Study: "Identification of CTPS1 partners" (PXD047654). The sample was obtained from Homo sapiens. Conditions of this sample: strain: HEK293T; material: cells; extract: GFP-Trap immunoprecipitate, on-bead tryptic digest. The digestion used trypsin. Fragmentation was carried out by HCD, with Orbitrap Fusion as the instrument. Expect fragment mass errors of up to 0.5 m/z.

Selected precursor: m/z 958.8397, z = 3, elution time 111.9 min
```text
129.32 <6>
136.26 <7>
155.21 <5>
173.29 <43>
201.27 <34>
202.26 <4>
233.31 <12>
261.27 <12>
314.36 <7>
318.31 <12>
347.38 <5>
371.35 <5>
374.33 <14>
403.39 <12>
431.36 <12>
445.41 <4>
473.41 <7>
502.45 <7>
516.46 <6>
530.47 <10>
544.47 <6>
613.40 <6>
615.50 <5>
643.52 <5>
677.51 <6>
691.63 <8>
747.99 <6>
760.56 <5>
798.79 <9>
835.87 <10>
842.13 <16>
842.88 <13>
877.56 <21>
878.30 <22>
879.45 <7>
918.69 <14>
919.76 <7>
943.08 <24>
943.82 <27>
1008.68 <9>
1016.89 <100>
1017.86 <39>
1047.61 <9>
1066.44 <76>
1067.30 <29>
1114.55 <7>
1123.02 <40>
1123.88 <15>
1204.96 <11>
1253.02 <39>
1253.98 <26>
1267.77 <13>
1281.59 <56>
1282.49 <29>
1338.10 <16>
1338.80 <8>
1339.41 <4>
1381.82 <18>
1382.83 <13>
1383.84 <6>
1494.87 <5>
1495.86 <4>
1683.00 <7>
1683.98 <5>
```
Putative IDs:
1. SLLGPYLVFMASTINGYEGTGRSLSLK (prob. 0.99)
PTMs: none
Molecular formula: C130H208N32O39S
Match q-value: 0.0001
Stretches of unproven order: S1-L2, P5-Y6, G16-Y17, G21-L24, S25-K27
Ion assignments:
1016.89,y19++
1066.44,y20++
1281.59,y24++
173.29,a2
1123.02,y21++
1253.02,y23++
201.27,b2
943.08,y18++
877.56,y17++
1381.82,y13
842.13,y16++
1338.10,y25++
918.69,y9
1267.77,y12
1382.83,y13 13C
431.36,y8++
835.87,y23+++
530.47,y5-NH3
1047.61,y10
798.79,y15++
691.63,y13++
919.76,y9 13C
136.26,Y immonium
314.36,b3
1683.00,y16
129.32,y1-H2O
613.40,b6-H2O
1494.87,y14
1683.98,y16 13C
760.56,y7
371.35,b4
347.38,y3
1495.86,y14 13C